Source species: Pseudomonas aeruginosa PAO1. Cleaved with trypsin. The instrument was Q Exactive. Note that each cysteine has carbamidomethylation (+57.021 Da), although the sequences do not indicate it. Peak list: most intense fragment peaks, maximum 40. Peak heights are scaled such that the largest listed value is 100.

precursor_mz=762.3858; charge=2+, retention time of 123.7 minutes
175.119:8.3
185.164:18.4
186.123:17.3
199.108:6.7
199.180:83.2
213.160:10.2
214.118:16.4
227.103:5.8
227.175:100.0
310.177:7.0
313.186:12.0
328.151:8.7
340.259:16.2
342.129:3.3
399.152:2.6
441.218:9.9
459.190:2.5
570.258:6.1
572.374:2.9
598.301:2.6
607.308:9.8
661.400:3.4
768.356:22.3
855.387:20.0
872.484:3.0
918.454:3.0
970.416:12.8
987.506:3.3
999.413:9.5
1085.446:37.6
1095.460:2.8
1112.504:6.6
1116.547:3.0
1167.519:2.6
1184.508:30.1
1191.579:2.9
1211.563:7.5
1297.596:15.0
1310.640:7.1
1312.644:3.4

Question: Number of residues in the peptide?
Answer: 13 residues.

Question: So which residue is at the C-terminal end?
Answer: Lysine, K.

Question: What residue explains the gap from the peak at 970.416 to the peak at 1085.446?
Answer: Gap: 115.030 | Match: aspartate (D) | Residue mass: 115.027

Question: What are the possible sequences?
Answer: ILIVDDSPTEMYK
Confidence in the match: 0.99

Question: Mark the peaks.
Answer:
- 185.164: internal IV-28
- 199.108: internal PT
- 199.180: a2
- 213.160: internal IV
- 227.175: b2
- 310.177: y2
- 328.151: internal PTE
- 340.259: b3
- 441.218: y3
- 459.190: internal PTEM
- 570.258: y4
- 768.356: y6
- 855.387: y7
- 970.416: y8
- 1085.446: y9
- 1184.508: y10
- 1297.596: y11

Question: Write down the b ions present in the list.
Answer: b2 and b3.

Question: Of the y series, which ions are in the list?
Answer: y2, y3, y4, y6, y7, y8, y9, y10 and y11.

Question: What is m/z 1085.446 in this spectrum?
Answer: The peak at m/z 1085.446 is y9: the last 9 residues (DDSPTEMYK), charge 1+.